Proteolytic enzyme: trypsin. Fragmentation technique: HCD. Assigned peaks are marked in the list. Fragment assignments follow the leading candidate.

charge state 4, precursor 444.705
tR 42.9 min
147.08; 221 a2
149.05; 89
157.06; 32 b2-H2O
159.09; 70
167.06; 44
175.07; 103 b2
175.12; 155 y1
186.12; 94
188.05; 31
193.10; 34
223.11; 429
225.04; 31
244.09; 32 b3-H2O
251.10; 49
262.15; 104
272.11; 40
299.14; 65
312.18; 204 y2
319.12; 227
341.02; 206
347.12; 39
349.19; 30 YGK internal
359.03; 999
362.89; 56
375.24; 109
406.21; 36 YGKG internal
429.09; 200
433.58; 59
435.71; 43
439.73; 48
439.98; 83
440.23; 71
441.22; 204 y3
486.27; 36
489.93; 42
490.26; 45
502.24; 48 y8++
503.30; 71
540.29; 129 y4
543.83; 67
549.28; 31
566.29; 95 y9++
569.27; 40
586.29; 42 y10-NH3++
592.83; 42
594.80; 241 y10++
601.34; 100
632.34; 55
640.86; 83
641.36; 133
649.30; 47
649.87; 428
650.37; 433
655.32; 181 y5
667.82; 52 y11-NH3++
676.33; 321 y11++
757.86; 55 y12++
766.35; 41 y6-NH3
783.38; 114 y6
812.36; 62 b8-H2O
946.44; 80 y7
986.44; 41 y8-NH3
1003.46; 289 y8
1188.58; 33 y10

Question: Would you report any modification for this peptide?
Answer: No, there is none to report.

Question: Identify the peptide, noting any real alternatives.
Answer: SSSYYGKGYQDVEHR
Confidence in the match: almost certain
Not ruled out: none found

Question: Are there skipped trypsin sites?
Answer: Missed sites: 1, after K7.

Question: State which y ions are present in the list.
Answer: y1, y2, y3, y4, y5, y6, y7, y8, y9, y10, y11 and y12.

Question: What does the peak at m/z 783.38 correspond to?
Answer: m/z 783.38 is identified as y6, representing the last 6 residues (QDVEHR), charge 1+.

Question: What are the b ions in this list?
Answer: b2.